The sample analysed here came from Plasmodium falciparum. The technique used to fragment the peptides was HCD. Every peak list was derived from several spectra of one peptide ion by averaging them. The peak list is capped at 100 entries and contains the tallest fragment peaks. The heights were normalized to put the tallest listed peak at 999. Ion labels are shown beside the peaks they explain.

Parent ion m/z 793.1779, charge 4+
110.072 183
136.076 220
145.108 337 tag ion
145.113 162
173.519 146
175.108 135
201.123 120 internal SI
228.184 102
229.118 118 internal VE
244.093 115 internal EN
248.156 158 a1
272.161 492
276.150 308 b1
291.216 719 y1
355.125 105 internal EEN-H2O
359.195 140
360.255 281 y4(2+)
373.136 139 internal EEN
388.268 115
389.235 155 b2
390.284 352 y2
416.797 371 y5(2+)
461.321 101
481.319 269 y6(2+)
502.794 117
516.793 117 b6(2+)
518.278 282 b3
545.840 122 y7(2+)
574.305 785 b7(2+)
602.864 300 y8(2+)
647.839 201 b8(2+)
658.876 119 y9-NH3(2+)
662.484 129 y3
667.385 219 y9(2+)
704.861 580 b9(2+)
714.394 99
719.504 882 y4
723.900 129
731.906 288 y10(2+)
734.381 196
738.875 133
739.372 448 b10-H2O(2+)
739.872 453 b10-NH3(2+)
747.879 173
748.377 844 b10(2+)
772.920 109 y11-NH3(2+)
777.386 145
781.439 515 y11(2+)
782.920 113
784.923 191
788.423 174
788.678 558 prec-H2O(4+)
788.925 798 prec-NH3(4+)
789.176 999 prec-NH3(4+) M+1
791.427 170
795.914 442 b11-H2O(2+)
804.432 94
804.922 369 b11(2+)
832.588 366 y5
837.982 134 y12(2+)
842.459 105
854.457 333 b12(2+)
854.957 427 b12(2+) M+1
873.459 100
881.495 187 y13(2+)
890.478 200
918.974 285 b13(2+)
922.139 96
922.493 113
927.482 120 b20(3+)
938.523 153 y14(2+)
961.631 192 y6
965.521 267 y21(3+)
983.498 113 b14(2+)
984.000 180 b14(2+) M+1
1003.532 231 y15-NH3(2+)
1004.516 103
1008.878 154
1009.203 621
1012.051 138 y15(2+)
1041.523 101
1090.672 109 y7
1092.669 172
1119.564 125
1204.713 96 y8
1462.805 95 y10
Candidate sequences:
* (+144.10)-MIEQNK(+144.10)DFNSIVEENEEIGK(+144.10)VK(+144.10): firm, 99%
Modified residues: an iTRAQ 4-plex tag on the N-terminus, an iTRAQ 4-plex tag on K6, an iTRAQ 4-plex tag on K20 and an iTRAQ 4-plex tag on K22
Calculated mass: 3168.6824 Da
Explained intensity: 75%